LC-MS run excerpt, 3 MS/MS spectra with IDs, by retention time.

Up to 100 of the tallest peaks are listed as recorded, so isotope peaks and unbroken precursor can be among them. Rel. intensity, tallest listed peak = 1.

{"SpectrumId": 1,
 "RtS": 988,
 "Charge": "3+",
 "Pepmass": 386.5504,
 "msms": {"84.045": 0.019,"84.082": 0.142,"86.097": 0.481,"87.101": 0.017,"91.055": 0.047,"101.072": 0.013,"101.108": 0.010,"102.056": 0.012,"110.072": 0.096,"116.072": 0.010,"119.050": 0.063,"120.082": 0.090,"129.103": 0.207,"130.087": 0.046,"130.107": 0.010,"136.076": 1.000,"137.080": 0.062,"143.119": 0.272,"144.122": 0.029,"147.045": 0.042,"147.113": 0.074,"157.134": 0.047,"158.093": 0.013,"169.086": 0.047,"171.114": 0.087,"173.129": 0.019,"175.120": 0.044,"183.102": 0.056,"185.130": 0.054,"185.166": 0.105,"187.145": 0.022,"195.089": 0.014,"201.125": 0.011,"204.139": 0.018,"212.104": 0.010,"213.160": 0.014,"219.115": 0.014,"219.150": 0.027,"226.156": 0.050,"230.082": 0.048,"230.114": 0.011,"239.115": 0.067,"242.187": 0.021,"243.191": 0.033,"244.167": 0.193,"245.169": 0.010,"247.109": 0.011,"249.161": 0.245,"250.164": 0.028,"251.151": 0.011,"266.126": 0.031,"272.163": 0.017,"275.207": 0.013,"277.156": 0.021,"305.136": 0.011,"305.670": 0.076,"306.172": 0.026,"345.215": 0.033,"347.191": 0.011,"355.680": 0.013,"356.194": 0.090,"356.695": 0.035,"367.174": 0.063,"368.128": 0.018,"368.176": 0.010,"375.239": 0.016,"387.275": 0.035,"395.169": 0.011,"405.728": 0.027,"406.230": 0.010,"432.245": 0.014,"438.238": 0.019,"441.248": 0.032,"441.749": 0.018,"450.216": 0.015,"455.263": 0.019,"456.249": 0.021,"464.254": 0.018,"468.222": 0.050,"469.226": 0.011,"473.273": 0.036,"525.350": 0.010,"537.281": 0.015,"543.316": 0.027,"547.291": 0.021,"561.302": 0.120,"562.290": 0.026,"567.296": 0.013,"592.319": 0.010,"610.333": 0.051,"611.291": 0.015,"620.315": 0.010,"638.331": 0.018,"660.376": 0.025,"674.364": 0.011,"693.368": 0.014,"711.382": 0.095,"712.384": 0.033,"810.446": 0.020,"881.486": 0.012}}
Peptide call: YIAVTHQTPK
How sure: 0.99
Competing matches: nothing close
Formula: C53H84N14O15
Calculated monoisotopic mass: 1156.6241 Da
Error: +4.6 ppm
Neutral mass: 1156.629 Da
Marked peaks: 84.045 (immonium Q-NH3); 84.082 (immonium K-NH3); 86.097 (immonium L/I); 87.101 (immonium L/I M+1); 101.072 (immonium Q); 101.108 (immonium K); 110.072 (immonium H); 129.103 (y(1)-H2O); 130.087 (y(1)-NH3); 130.107 (y(1)-H2O M+1); 136.076 (immonium Y); 137.080 (immonium Y M+1); 143.119 (int(AV-CO)); 144.122 (int(AV-CO) M+1); 147.113 (y(1)); 157.134 (int(IA-CO)); 171.114 (int(AV)); 173.129 (int(VT-CO)); 185.130 (int(IA)); 201.125 (int(VT)); 212.104 (int(QT-H2O)); 226.156 (y(2)-H2O); 230.114 (int(QT)); 239.115 (int(TH)); 244.167 (y(2)); 245.169 (y(2) M+1); 249.161 (a(2)); 250.164 (a(2) M+1); 266.126 (int(HQ)); 272.163 (int(AVT)); 277.156 (b(2)); 305.670 (y(5)++); 306.172 (y(5)++ M+1); 345.215 (y(3)); 347.191 (y(6)-H2O++); 356.194 (y(6)++); 356.695 (y(6)++ M+1); 367.174 (int(THQ)); 368.176 (int(THQ) M+1); 405.728 (y(7)++); 406.230 (y(7)++ M+1); 432.245 (y(8)-H2O++); 441.248 (y(8)++); 441.749 (y(8)++ M+1); 455.263 (y(4)-H2O); 456.249 (y(4)-NH3); 468.222 (int(THQT)); 469.226 (int(THQT) M+1); 473.273 (y(4)); 592.319 (y(5)-H2O); 610.333 (y(5)); 693.368 (y(6)-H2O); 711.382 (y(6)); 712.384 (y(6) M+1); 810.446 (y(7)); 881.486 (y(8))

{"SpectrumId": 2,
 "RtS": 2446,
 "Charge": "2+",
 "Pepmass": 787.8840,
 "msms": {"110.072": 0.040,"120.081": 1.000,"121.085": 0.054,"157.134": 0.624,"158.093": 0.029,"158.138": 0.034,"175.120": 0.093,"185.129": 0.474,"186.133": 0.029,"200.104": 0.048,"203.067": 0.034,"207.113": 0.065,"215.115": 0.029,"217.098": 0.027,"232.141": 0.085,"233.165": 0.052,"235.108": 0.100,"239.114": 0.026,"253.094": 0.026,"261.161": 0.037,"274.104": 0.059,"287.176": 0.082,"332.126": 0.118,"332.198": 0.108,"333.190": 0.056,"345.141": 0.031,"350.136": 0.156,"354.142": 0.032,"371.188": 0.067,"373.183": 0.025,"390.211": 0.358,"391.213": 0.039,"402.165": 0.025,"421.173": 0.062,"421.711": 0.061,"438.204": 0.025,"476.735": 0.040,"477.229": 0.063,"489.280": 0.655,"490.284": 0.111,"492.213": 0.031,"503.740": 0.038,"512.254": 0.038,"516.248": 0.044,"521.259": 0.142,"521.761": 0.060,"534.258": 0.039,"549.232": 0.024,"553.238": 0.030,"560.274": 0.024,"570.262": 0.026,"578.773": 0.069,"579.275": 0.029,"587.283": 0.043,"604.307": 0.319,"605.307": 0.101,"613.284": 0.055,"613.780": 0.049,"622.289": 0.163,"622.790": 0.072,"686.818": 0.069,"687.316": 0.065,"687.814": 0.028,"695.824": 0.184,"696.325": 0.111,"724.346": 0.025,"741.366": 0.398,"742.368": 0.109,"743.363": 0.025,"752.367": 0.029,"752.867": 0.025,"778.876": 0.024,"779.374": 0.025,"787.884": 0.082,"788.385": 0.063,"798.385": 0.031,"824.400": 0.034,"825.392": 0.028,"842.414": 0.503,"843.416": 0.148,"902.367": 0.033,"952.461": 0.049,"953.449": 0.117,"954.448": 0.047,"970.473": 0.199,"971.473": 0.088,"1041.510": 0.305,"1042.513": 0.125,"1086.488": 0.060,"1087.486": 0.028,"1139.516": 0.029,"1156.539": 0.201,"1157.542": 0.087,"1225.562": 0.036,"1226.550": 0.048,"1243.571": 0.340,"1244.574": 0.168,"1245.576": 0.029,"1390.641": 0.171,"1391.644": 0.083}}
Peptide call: ALFSDAQTHDVGTGR
How sure: 0.99
Competing matches: nothing close
Formula: C66H103N21O24
Calculated monoisotopic mass: 1573.7485 Da
Error: +3.2 ppm
Neutral mass: 1573.753 Da
Marked peaks: 110.072 (immonium H); 120.081 (immonium F); 121.085 (immonium F M+1); 157.134 (a(2)); 158.093 (y(1)-NH3); 158.138 (a(2) M+1); 175.120 (y(1)); 185.129 (b(2)); 186.133 (b(2) M+1); 200.104 (int(AQ)); 203.067 (int(SD)); 207.113 (int(FS-CO)); 215.115 (y(2)-NH3); 217.098 (int(FS-H2O)); 232.141 (y(2)); 233.165 (int(LF-CO)); 235.108 (int(FS)); 239.114 (int(TH)); 253.094 (int(HD)); 261.161 (int(LF)); 274.104 (int(SDA)); 332.126 (int(FSD-H2O)); 332.198 (b(3)); 333.190 (y(3)); 350.136 (int(FSD)); 354.142 (int(THD)); 371.188 (y(7)++); 373.183 (y(4)-NH3); 390.211 (y(4)); 391.213 (y(4) M+1); 402.165 (int(SDAQ)); 421.173 (int(FSDA)); 421.711 (y(8)++); 476.735 (y(9)-H2O++); 477.229 (b(9)-H2O++); 489.280 (y(5)); 490.284 (y(5) M+1); 512.254 (y(10)-H2O++); 516.248 (b(5)-H2O); 521.259 (y(10)++); 521.761 (y(10)++ M+1); 534.258 (b(5)); 570.262 (y(11)-NH3++); 578.773 (y(11)++); 579.275 (y(11)++ M+1); 587.283 (b(6)-H2O); 604.307 (y(6)); 605.307 (y(6) M+1); 613.284 (b(12)-NH3++); 613.780 (b(12)-NH3++ M+1); 622.289 (y(12)++); 622.790 (y(12)++ M+1); 686.818 (y(13)-H2O++); 687.316 (y(13)-H2O++ M+1); 687.814 (y(13)-H2O++ M+2); 695.824 (y(13)++); 696.325 (y(13)++ M+1); 724.346 (y(7)-NH3); 741.366 (y(7)); 742.368 (y(7) M+1); 752.367 (y(14)++); 752.867 (y(14)++ M+1); 778.876 (precursor-H2O++); 779.374 (precursor-H2O++ M+1); 787.884 (precursor++); 788.385 (precursor++ M+1); 824.400 (y(8)-H2O); 825.392 (y(8)-NH3); 842.414 (y(8)); 843.416 (y(8) M+1); 952.461 (y(9)-H2O); 953.449 (b(9)-H2O); 954.448 (b(9)-H2O M+1); 970.473 (y(9)); 971.473 (y(9) M+1); 1041.510 (y(10)); 1042.513 (y(10) M+1); 1086.488 (b(10)); 1087.486 (b(10) M+1); 1139.516 (y(11)-NH3); 1156.539 (y(11)); 1157.542 (y(11) M+1); 1225.562 (b(12)-NH3); 1226.550 (y(12)-NH3); 1243.571 (y(12)); 1244.574 (y(12) M+1); 1245.576 (y(12) M+2); 1390.641 (y(13)); 1391.644 (y(13) M+1)

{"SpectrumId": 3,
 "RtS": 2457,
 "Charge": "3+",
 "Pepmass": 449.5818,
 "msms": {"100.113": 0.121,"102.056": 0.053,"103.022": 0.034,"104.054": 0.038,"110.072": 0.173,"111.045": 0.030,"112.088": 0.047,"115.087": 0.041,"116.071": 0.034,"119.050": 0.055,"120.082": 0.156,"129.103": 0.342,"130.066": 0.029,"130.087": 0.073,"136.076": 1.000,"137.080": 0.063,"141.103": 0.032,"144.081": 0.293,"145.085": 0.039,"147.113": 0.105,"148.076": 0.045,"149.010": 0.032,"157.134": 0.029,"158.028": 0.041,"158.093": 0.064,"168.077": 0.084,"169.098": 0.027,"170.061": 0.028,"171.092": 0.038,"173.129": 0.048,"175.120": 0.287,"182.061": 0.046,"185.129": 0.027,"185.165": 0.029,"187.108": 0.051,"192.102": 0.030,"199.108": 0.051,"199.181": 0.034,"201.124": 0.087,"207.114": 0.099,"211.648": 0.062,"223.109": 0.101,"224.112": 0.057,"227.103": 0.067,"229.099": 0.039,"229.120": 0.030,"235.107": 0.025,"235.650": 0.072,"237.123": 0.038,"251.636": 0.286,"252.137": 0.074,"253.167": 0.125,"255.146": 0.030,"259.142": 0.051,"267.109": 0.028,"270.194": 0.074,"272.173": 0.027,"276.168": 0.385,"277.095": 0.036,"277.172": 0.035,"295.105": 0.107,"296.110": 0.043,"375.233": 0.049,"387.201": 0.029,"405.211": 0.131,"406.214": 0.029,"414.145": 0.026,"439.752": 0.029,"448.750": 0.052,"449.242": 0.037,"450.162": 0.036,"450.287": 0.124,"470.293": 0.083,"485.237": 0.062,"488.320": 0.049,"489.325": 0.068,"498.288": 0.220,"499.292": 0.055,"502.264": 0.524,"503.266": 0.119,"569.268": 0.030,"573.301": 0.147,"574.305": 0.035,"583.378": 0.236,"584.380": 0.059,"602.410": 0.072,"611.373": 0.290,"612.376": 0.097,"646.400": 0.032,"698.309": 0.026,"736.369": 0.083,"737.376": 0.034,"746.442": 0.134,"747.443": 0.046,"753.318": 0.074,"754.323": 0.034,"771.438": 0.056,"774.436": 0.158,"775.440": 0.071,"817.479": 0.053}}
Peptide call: IRPMIYAPETR
How sure: 0.99
Competing matches: nothing close
Formula: C60H99N17O16S
Calculated monoisotopic mass: 1345.7176 Da
Error: +4.4 ppm
Neutral mass: 1345.724 Da
Marked peaks: 102.056 (immonium E); 104.054 (immonium M); 112.088 (immonium R-NH3); 136.076 (immonium Y); 137.080 (immonium Y M+1); 141.103 (int(AP-CO)); 158.093 (y(1)-NH3); 169.098 (int(AP)); 175.120 (y(1)); 199.108 (int(PE-CO)); 207.114 (int(YA-CO)); 227.103 (int(PE)); 229.099 (int(PM)); 235.107 (int(YA)); 251.636 (y(4)++); 252.137 (y(4)++ M+1); 253.167 (b(2)-NH3); 259.142 (y(2)-NH3); 270.194 (b(2)); 276.168 (y(2)); 277.172 (y(2) M+1); 387.201 (y(3)-H2O); 405.211 (y(3)); 406.214 (y(3) M+1); 470.293 (a(4)); 485.237 (y(4)-NH3); 498.288 (b(4)); 499.292 (b(4) M+1); 502.264 (y(4)); 503.266 (y(4) M+1); 573.301 (y(5)); 574.305 (y(5) M+1); 583.378 (a(5)); 584.380 (a(5) M+1); 611.373 (b(5)); 612.376 (b(5) M+1); 736.369 (y(6)); 737.376 (y(6) M+1); 746.442 (a(6)); 747.443 (a(6) M+1); 774.436 (b(6)); 775.440 (b(6) M+1)

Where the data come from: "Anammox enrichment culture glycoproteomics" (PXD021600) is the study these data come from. Species in the dataset: Candidatus Kuenenia stuttgartensis and Candidatus Brocadia sapporoensis. The digest was prepared with trypsin. For these measurements the instrument was Q Exactive and fragmentation was done by HCD.